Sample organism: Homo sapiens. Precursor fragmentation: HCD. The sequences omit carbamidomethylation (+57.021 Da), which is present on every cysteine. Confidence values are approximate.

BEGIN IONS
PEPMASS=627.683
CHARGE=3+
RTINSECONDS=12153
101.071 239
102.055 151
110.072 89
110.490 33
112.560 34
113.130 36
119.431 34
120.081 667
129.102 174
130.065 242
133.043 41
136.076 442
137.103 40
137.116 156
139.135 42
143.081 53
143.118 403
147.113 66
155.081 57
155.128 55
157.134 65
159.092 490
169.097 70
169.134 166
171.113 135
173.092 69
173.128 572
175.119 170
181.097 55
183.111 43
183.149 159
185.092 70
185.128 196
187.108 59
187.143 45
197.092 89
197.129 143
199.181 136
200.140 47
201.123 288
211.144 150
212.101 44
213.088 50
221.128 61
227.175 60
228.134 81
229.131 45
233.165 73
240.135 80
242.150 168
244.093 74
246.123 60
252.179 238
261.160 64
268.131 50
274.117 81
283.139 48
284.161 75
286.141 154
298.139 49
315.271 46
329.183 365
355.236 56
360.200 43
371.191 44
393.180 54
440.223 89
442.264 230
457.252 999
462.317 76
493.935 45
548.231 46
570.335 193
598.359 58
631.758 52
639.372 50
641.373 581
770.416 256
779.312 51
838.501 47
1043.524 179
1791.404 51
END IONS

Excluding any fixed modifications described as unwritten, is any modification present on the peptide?
None to report.

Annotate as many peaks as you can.
457.252 -> y4; 641.373 -> y6; 173.128 -> a2; 159.092 -> Imm-W; 329.183 -> b3; 201.123 -> b2; 770.416 -> y7; 101.071 -> Imm-Q; 442.264 -> b4; 185.128 -> int(AI); 570.335 -> y5; 1043.524 -> y9; 175.119 -> y1; 242.150 -> int(IQ); 169.134 -> int(PV-CO); 183.149 -> int(IP-CO); 102.055 -> Imm-E; 211.144 -> int(IP); 197.129 -> int(PV); 199.181 -> int(LI-CO); 440.223 -> y4-NH3; 274.117 -> int(SW); 284.161 -> int(SPV); 169.097 -> int(VS-H2O); 185.092 -> int(SP); 157.134 -> int(AI-CO); 246.123 -> int(SW-CO); 227.175 -> int(LI); 187.108 -> int(VS); 355.236 -> int(IQL); 283.139 -> int(PNA); 838.501 -> b8; 229.131 -> y4 2+; 212.101 -> int(PN); 371.191 -> int(SPVS); 360.200 -> y3; 183.111 -> b2-H2O

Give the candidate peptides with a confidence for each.
SIQLISPVSWEAIPNAR (99%)

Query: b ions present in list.
b2, b3, b4 and b8.

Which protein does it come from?
Cleavage and polyadenylation specificity factor subunit 1 (CPSF1, Q10570), residues 1075 to 1091.